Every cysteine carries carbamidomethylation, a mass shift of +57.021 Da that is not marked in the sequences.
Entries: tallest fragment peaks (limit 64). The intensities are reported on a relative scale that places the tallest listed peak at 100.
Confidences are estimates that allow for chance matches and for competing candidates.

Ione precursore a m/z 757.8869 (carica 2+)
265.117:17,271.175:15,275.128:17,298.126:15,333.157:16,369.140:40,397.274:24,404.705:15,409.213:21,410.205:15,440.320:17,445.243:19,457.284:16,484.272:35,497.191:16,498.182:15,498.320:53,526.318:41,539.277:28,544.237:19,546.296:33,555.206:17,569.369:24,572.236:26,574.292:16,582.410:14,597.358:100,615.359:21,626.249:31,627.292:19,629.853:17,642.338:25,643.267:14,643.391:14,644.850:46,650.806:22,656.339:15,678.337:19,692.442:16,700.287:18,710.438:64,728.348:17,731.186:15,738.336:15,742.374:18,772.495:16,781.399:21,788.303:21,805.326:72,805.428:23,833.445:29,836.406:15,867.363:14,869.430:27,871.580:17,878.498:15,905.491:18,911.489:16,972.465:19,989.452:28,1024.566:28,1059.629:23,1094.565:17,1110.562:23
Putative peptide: GLLLEALGQEQEAGS
Reliability: 0.65
Neutral mass: 1513.759 Da
Labelled peaks:
  397.274 b4
  526.318 b5
  597.358 b6
  692.442 b7-H2O
  710.438 b7
  788.303 y8-NH3
  805.326 y8
  878.498 b9-NH3
  989.452 y10
  1024.566 b10

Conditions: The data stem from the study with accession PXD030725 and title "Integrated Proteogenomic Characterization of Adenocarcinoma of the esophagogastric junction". The biological material was derived from Homo sapiens. Recorded for this sample: material: esophagogastric junction tissue. Peptides were generated by digestion with trypsin. Mass spectrometer used: autoflex.